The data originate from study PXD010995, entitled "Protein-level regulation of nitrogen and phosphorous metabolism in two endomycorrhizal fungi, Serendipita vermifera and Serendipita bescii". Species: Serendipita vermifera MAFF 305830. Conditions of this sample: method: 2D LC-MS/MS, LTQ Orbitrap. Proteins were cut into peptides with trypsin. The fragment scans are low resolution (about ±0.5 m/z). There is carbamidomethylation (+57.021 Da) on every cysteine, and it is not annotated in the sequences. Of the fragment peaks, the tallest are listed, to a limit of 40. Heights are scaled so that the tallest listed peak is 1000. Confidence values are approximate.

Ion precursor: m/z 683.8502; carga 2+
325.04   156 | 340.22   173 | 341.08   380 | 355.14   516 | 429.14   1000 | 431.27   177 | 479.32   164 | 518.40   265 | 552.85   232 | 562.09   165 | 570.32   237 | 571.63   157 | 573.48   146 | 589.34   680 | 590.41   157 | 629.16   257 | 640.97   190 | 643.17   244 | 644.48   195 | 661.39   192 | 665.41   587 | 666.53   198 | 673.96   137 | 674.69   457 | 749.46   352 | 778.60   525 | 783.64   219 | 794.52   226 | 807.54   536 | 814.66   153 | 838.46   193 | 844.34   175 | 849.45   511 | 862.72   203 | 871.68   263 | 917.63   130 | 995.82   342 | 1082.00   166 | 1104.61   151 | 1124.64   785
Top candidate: LEEGMYADVLVK
Confidence: firm
Mods: none
Intensity explained: 31%
Cleavages seen: 6 of 11
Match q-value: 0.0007
Protein match: Phosphatidylglycerol/phosphatidylinositol transfer protein (M408DRAFT_330710, A0A0C3B3S3)
Location: 82-93
Protein's organism: Serendipita vermifera
Measured neutral mass: 1365.686 Da
Ion assignments: 573.48 (y5), 644.48 (y6), 807.54 (y7), 995.82 (y9), 1124.64 (y10), 429.14 (b4), 794.52 (b7), 674.69 (precursor-H2O++)